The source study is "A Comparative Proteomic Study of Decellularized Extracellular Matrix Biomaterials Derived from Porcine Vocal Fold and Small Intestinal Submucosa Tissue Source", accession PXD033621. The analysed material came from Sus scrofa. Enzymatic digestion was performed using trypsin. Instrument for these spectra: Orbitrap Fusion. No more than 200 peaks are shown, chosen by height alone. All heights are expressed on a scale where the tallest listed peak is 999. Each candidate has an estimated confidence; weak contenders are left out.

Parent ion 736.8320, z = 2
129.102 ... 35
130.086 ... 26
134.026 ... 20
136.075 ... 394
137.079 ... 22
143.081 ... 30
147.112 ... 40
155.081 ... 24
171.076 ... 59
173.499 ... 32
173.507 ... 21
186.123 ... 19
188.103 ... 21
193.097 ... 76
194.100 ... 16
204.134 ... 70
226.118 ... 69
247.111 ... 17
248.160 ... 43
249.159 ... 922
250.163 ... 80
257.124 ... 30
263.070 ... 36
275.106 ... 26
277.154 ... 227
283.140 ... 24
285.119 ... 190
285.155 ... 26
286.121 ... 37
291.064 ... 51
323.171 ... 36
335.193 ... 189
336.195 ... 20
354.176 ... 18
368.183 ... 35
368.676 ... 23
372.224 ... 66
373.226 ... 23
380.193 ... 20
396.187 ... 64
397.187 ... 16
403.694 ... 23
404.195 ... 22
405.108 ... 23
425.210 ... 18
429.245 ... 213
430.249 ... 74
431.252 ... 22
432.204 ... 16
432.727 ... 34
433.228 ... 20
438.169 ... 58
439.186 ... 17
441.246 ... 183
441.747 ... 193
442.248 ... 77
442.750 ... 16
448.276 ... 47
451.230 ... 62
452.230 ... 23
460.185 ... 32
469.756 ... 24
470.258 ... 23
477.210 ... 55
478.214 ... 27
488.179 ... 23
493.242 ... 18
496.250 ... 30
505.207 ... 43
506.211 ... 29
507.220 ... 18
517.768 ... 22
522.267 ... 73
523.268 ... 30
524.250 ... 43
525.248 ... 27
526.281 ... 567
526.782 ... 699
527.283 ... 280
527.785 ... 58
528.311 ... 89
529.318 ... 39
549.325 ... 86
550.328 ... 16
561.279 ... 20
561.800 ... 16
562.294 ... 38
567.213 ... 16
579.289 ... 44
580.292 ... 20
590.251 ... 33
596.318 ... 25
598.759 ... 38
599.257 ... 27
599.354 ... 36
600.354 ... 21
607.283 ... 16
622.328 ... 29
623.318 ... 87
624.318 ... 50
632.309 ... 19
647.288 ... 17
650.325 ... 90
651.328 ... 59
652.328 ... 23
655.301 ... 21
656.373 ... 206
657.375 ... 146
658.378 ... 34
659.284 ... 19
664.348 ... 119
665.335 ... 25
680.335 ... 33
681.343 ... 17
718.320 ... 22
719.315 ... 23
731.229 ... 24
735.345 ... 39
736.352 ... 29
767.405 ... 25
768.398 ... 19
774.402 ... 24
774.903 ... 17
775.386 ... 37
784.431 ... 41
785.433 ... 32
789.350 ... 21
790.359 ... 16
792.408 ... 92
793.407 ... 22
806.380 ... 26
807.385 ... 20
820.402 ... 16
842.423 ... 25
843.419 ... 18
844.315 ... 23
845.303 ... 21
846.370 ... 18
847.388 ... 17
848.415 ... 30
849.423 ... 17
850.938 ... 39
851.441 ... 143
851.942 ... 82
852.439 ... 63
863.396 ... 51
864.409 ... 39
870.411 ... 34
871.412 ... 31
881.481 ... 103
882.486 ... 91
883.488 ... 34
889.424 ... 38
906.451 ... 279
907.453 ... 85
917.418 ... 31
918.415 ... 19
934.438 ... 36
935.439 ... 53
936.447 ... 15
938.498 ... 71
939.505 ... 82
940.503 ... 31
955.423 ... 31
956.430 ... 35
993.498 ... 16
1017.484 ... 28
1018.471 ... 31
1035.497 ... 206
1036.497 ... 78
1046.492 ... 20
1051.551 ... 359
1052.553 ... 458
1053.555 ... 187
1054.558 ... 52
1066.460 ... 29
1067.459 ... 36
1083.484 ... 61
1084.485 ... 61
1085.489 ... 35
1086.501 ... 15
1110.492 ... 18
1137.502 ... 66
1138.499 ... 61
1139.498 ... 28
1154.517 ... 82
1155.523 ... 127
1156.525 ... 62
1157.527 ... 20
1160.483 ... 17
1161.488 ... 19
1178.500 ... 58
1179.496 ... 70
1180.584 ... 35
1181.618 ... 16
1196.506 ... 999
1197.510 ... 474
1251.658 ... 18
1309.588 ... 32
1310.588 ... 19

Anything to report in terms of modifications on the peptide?
Yes (carboxymethylation on C3).

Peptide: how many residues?
Length: 12 residues.

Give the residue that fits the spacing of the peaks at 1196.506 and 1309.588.
Subtraction gives 113.082, which matches the residue mass of leucine or isoleucine (L/I) (113.084).

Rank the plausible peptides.
YIC[+58.0055]ENQDTISTK
Est. probability: 99%
Lower-ranked matches: none

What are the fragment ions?
147.112 = y1, 248.160 = y2, 335.193 = y3, 448.276 = y4, 549.325 = y5, 664.348 = y6, 792.408 = y7, 906.451 = y8, 1035.497 = y9, 1196.506 = y10, 598.759 = y10²⁺, 1309.588 = y11, 655.301 = y11²⁺, 277.154 = b2, 438.169 = b3, 567.213 = b4, 129.102 = y1-H2O, 130.086 = y1-NH3, 774.402 = y7-H2O, 775.386 = y7-NH3, 889.424 = y8-NH3, 1017.484 = y9-H2O, 1018.471 = y9-NH3, 1178.500 = y10-H2O, 590.251 = y10-NH3²⁺, 249.159 = a2, 405.108 = internal-C[+58.0055]EN, 136.075 = Y immonium, 137.079 = Y immonium isotope, 250.163 = a2 isotope, 336.195 = y3 isotope, 550.328 = y5 isotope, 599.257 = y10²⁺ isotope, 793.407 = y7 isotope, 907.453 = y8 isotope, 1036.497 = y9 isotope, 1179.496 = y10-H2O isotope, 1197.510 = y10 isotope, 1310.588 = y11 isotope

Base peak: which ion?
m/z: 1196.506 | Ion: y10 | Description: the last 10 residues (CENQDTISTK), charge 1+

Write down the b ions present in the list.
b2, b3 and b4.

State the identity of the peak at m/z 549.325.
The ion observed at m/z 549.325 is y5. It represents the last 5 residues (TISTK), charge 1+.

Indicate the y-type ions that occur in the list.
y1, y2, y3, y4, y5, y6, y7, y8, y9, y10 and y11.